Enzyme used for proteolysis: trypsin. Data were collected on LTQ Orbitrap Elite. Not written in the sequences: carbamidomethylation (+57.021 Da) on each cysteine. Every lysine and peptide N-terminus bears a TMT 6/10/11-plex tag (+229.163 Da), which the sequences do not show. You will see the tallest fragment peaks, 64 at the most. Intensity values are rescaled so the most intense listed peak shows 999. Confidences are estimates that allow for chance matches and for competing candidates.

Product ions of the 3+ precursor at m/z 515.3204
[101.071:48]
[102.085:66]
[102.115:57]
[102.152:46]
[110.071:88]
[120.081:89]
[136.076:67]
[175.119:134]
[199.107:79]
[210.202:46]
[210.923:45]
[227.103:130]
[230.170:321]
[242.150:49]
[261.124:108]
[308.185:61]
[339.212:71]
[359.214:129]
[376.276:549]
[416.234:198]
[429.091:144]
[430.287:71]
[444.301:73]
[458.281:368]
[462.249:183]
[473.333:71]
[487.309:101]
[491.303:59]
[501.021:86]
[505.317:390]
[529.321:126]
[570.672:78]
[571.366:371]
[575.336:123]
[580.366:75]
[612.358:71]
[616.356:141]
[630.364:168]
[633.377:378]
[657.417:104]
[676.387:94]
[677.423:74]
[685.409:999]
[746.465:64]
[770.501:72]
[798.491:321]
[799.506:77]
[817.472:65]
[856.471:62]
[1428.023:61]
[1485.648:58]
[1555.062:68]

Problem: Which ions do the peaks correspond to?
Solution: y1 +K 376.276, y2 +E 505.317, y3 +Q 633.377, y4 +L 746.465, b1 +E 359.214, b2 +V 458.281, b3 +L 571.366, b4 +N 685.409, b5 +L 798.491, y2-H2O 487.309, y3-NH3 616.356, y3-H2O++ 308.185, a2 430.287, a4 657.417, a5 770.501, int(LQ) 242.150, imm Q 101.071, cleaved tag 230.170

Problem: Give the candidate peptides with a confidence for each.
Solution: EVLNLLQEK
ID confidence: confident
Next best: n/a

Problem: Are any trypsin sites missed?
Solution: No, none.

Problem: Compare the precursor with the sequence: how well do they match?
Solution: Using the theoretical m/z of 515.3202, one obtains an error of +0.4 ppm.

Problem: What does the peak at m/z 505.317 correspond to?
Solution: The peak at m/z 505.317 comes from y2, that is, the last 2 residues (EK), charge 1+.

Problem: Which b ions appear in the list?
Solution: b1, b2, b3, b4 and b5.